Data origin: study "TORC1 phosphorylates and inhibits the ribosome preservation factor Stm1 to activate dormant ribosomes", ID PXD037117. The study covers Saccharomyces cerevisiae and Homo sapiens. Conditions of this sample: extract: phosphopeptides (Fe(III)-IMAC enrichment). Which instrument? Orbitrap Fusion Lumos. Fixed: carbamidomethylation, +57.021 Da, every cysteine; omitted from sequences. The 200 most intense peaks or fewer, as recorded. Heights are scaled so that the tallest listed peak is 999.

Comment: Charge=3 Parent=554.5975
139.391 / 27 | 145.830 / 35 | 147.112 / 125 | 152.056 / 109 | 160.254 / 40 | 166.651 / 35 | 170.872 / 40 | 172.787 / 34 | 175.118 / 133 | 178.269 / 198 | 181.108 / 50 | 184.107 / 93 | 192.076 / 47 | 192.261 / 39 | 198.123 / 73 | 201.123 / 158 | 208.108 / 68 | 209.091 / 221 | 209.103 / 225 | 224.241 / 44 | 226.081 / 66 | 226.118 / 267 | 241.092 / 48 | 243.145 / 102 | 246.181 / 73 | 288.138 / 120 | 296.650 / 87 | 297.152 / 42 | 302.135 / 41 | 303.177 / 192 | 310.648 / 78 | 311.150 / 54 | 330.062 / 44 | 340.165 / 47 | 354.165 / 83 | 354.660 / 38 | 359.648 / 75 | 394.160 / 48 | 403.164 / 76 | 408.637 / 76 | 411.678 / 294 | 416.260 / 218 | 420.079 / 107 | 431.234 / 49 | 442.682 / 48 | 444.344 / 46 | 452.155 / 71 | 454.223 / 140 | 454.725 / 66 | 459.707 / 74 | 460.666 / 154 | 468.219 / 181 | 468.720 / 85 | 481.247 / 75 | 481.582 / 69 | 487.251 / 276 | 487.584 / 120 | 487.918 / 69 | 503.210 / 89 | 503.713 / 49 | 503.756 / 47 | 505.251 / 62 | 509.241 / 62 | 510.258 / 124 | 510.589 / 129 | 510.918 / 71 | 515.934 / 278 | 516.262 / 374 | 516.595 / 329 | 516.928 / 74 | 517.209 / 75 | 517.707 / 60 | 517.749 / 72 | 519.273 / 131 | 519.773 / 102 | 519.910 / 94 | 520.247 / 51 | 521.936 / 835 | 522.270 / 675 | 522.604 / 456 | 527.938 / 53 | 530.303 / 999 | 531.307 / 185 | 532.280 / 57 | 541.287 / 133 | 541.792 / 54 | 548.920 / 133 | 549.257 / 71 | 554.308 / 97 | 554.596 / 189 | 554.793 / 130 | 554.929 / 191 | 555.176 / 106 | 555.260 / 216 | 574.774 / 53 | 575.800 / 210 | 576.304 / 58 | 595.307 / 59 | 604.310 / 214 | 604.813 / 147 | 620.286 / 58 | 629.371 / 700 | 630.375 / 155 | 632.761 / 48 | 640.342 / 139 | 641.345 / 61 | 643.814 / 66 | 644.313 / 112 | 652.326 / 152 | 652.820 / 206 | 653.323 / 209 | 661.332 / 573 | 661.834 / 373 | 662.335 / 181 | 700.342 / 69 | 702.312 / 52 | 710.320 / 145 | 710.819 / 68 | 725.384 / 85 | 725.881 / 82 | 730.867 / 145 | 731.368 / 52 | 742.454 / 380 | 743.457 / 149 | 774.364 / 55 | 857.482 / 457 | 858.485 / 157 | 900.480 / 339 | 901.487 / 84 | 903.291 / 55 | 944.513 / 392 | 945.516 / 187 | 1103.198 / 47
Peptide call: NKNGS[Phospho]HSDLVNLQR
Confidence in the match: firm
Modifications: phosphorylation on S5 | Theoretical neutral mass: 1660.7682 Da | Error: +1.5 ppm | Matched intensity: 59% | Backbone bonds with an ion: 11 of 13 | Order not fixed by the main ion series: N3-S5
Annotation:
530.303	y4
521.936	p-H3PO4+++
629.371	y5
522.270	p-H3PO4+++ iso1
661.332	y12-H3PO4++
857.482	y7
522.604	p-H3PO4+++ iso2
944.513	y8
742.454	y6
661.834	y12-H3PO4++ iso1
411.678	b8-H3PO4++
226.118	b2-NH3
416.260	y3
555.260	p+++ iso2
604.310	y11-H3PO4++
575.800	y10-H3PO4++
303.177	y2
554.929	p+++ iso1
554.596	p+++
945.516	y8 iso1
531.307	y4 iso1
468.219	b9-H3PO4++
662.335	y12-H3PO4++ iso2
858.485	y7 iso1
630.375	y5 iso1
460.666	b8++
743.457	y6 iso1
604.813	y11-H3PO4++ iso1
710.320	y12++
175.118	y1
541.287	y9++
548.920	p-NH3+++
243.145	b2
725.384	y13-H3PO4++
468.720	b9-H3PO4++ iso1
354.165	b7-H3PO4++
725.881	y13-H3PO4++ iso1
310.648	b6-H3PO4++
517.209	b9++
517.749	b10-H3PO4++
452.155	b8-NH3++
549.257	p-NH3+++ iso1
710.819	y12++ iso1
517.707	b9++ iso1
576.304	y10-H3PO4++ iso1
620.286	b6-H3PO4
532.280	y9-H2O++
774.364	y13++
903.291	b8-NH3
311.150	b6-H3PO4++ iso1
541.792	y9++ iso1
574.774	b11-H3PO4++
340.165	b3-NH3